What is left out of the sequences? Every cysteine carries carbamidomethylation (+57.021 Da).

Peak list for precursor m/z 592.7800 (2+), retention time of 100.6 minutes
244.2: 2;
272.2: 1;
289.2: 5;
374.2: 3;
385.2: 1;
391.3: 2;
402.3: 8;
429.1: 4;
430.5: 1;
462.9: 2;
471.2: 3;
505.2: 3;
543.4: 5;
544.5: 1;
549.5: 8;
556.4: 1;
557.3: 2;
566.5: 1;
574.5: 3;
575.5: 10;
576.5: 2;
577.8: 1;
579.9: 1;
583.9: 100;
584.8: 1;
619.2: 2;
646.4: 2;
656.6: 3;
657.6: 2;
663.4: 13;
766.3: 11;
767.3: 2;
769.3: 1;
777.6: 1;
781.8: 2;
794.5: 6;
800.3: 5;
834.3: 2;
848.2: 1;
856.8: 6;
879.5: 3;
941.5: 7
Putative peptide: QDFMNFLNR
ID confidence: secure, 99%
Alternative assignments: none
Mods: none | Elemental formula: C52H77N15O15S | Monoisotopic mass: 1183.5444 Da | Source protein: Uncharacterized protein (NWMN_2087, A0A0H3K9T6) | Residues: 69-77 | Measured neutral mass: 1183.545 Da | Residues whose order the peaks leave open: Q1-D2, N8-R9
Explained peaks: parent-18^2+ (583.9), y5 (663.4), b6-17 (766.3), y3 (402.3), y4 (549.5), y7 (941.5), y6 (794.5), y2 (289.2), b4-17 (505.2), b3-17 (374.2), b7-17 (879.5), y7^2+ (471.2), b5-17 (619.2), b6-17 M+1 (767.3)

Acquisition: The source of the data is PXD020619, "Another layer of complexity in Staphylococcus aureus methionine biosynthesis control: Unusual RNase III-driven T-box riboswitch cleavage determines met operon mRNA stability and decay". The sample comes from Staphylococcus aureus subsp. aureus str. Newman. Conditions of this sample: strain: Newman; material: cells; medium: chemically defined medium without methionine; treatment: methionine addition after methionine deprivation; dose: 10 mM methionine; time: 240 min after methionine addition; method: Orbitrap Elite, label-free. The digestion used trypsin. Fragmentation type: CID. Fragments were measured at unit resolution, so match them within 0.5 m/z.